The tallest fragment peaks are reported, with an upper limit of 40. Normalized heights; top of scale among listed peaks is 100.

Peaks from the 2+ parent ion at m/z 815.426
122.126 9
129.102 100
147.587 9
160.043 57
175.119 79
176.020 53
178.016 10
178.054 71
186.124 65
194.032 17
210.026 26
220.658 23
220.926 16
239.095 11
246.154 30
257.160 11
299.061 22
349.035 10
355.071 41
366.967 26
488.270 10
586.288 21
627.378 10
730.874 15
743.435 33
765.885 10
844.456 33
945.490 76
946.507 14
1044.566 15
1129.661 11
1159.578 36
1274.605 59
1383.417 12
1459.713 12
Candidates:
1. VAGKDDVTGEELIQR (confident, 99%)
Modifications: none; Elemental formula: C68H116N20O26; Matched intensity: 34%; Cleavages seen: 8 of 14; Observed mass: 1628.837 Da; Residues whose order the peaks leave open: G3-K4, G9-Q14
What each peak is:
175.119  y_1
945.490  y_8
1274.605  y_11
1159.578  y_10
844.456  y_7
586.288  b_6
1044.566  y_9
1459.713  y_13
257.160  internal AGK
765.885  y_14^2

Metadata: The proteins underwent trypsin digestion. The instrument used was Orbitrap Fusion. These are deconvoluted peaks, so an ion of higher charge, the precursor included, can appear at its 1+ m/z.